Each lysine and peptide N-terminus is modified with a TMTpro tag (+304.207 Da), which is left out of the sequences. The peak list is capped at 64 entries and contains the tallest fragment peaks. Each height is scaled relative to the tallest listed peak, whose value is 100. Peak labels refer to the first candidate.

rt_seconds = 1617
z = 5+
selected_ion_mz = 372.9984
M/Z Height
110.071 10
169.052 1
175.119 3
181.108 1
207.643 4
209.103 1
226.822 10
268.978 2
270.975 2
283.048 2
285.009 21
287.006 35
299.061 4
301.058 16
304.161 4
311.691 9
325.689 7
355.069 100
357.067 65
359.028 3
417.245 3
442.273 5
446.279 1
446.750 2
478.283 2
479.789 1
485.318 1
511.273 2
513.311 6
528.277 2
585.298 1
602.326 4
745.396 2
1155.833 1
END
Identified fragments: 175.12 -> y1 +R; 304.16 -> y2 +E; 417.25 -> y3 +I; 602.33 -> y5 +GQ; 442.27 -> b1 +H; 513.31 -> b2 +A; 325.69 -> b3²⁺ +H; 446.75 -> b5²⁺ +LE; 511.27 -> b6²⁺ +E; 528.28 -> y4-NH3; 585.30 -> y5-NH3; 485.32 -> a2; 110.07 -> imm. H
Assignment: HAHLEETHGQIER
Confidence: 90%
Modified residues: only the fixed ones; Formula: C73[13C]7H126N24[15N]2O25; Calculated mass: 1859.9563 Da; Explained intensity: 15%; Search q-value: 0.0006; Cleavage: one end was not made by the enzyme

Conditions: Protein cleavage by trypsin. These spectra were measured on Orbitrap Fusion Lumos.